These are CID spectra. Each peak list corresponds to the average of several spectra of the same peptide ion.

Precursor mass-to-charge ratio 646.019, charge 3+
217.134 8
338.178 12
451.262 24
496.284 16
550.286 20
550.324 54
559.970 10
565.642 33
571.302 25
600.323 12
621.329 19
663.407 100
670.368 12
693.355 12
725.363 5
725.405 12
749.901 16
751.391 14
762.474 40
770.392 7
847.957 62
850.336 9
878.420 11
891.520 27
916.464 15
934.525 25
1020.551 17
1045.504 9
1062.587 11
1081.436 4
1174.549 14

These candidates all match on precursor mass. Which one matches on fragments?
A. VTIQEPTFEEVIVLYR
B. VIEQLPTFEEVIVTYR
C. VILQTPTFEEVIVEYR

A
Matched ions (b and y): 11 for A, 1 for B and 1 for C.

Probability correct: 99%
Labelled peaks: 663.407 y5, 550.324 y4, 762.474 y6, 891.520 y7, 571.302 b5, 451.262 y3, 1020.551 y8, 916.464 b8, 1174.549 b10, 751.391 b7-H2O, 338.178 y2, 1045.504 b9